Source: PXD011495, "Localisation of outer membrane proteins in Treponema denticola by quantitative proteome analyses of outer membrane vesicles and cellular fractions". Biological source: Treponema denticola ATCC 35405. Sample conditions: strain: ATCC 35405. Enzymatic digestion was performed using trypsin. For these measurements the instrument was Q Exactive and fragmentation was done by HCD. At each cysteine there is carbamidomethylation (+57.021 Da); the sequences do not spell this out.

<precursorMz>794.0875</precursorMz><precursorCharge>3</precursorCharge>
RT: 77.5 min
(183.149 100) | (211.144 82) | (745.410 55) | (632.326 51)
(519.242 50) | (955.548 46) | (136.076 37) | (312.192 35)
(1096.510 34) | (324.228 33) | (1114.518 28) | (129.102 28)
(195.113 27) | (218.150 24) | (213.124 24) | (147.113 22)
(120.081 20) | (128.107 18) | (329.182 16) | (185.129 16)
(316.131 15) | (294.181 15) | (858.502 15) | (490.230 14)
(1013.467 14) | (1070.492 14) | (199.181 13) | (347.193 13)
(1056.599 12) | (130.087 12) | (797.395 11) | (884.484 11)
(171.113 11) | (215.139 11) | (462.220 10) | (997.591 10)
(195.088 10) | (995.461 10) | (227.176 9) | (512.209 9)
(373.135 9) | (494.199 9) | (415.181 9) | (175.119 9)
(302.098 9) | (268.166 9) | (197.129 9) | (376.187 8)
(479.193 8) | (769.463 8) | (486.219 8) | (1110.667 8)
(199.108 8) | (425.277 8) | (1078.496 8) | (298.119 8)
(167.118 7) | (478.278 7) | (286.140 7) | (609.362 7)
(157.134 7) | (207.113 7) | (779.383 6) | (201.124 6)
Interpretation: (ac)-LGYNIGHSETPITPIIIGDEAK - highly likely
Modified residues: acetylation on the N-terminus
Elemental formula: C107H170N26O35
Precursor mass error: +3.6 ppm
Explained intensity: 85%
Neutral mass: 2379.241 Da
Peak identities:
- y1, 147.113
- y2, 218.150
- y3, 347.193
- y4, 462.220
- y5, 519.242
- y6, 632.326
- y7, 745.410
- y8, 858.502
- y9, 955.548
- y9 2+, 478.278
- y10, 1056.599
- b2, 213.124
- b3, 376.187
- b4, 490.230
- b7, 797.395
- b9, 1013.467
- b10, 1114.518
- y1-H2O, 129.102
- y1-NH3, 130.087
- y2-NH3, 201.124
- y3-H2O, 329.182
- b2-H2O, 195.113
- b7-H2O, 779.383
- b9-H2O, 995.461
- b10-H2O, 1096.510
- a1, 128.107
- a2, 185.129
- int(IG), 171.113
- int(PI-CO), 183.149
- int(GH), 195.088
- int(IT-H2O), 197.129
- int(TP), 199.108
- int(II-CO), 199.181
- int(PI), 211.144
- int(IT), 215.139
- int(II), 227.176
- int(IGD), 286.140
- int(TPI-H2O), 294.181
- int(GDE), 302.098
- int(TPI), 312.192
- int(PII), 324.228
- int(GDEA), 373.135
- int(SETP), 415.181
- int(ITPI), 425.277
- int(PIIIGD), 609.362
- immonium Y, 136.076